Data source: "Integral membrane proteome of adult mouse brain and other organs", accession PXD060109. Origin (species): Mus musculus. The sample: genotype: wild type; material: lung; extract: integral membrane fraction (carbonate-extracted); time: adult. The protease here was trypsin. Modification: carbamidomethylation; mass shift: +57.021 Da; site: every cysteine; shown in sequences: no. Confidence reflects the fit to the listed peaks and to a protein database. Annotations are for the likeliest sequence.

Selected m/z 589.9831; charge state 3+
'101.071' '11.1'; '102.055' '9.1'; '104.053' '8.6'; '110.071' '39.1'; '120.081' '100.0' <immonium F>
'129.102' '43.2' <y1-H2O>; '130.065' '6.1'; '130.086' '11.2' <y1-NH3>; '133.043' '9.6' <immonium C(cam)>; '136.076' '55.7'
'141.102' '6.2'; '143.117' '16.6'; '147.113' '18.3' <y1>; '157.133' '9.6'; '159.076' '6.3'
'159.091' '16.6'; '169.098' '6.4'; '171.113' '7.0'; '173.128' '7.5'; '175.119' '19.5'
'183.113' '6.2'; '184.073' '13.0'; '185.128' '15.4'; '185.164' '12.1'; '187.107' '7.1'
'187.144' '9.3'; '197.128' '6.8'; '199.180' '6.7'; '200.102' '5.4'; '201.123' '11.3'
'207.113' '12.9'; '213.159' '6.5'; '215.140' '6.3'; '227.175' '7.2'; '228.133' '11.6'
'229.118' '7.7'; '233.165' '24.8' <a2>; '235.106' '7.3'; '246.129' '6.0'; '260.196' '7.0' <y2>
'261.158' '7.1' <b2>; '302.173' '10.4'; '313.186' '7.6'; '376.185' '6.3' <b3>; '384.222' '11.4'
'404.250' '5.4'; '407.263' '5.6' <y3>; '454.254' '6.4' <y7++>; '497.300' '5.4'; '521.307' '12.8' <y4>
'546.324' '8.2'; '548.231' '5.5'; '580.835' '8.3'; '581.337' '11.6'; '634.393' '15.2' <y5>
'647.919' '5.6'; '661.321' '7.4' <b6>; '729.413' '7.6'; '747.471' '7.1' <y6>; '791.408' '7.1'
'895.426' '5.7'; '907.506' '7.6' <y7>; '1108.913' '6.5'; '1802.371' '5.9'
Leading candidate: FIDLDGLSCILNFLK
Conf.: near certain, 99%
Other candidates: nothing close
PTMs: only the fixed ones; Mass error: -0.1 ppm; Explained intensity: 37%; Backbone bonds with an ion: 10 of 14; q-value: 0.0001; Protein match: Disheveled-associated activator of morphogenesis 1 (Daam1, Q8BPM0); Precursor neutral mass: 1766.927 Da